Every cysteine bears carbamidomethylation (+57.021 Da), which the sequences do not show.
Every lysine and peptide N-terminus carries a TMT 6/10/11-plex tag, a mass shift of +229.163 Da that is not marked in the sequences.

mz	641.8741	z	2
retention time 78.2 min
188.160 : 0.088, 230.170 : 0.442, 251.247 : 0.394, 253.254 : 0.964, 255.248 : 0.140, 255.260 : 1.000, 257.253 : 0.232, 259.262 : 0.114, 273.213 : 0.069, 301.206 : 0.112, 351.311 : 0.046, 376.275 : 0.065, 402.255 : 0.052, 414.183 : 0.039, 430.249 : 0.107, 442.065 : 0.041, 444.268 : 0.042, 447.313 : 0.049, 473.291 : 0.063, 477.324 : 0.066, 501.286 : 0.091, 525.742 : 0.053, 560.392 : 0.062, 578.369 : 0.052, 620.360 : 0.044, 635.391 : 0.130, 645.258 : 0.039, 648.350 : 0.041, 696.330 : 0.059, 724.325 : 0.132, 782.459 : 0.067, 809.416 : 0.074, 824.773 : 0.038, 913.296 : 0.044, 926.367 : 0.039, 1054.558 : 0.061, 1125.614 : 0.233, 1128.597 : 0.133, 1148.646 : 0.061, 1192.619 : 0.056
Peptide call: AEAFGTTK (confidence 99%)
PTMs: only the fixed ones
Elemental formula: C52[13C]8H97N11[15N]2O17
Monoisotopic mass: 1281.7334 Da
Precursor error: +0.2 ppm
Backbone bonds with an ion: 7 of 7
From protein: Uncharacterized protein (MGAL_10B026612, A0A8B6GEI5)
Residues: 155-162
Organism: Mytilus galloprovincialis
What each peak is: 230.170 is whole tag; 273.213 is a1+; 301.206 is b1+; 376.275 is y1+; 402.255 is a2+; 430.249 is b2+; 473.291 is a3+; 477.324 is y2+; 501.286 is b3+; 578.369 is y3+; 620.360 is a4+; 635.391 is y4+; 648.350 is b4+; 782.459 is y5+

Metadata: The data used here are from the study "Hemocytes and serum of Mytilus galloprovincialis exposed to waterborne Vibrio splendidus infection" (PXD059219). This sample is of Mytilus galloprovincialis origin. Hemolymph pools centrifuged into hemocytes and serum; urea/thiourea/CHAPS lysis, acetone precipitation, TCEP/IAA, trypsin digestion; TMT-10plex labelling (5 control, 5 infected), high-pH reversed-phase fractionation into 8 fractions; nanoLC-MS/MS on LTQ-Orbitrap Elite. The protein sample was treated with trypsin for digestion. Recorded on LTQ Orbitrap Elite.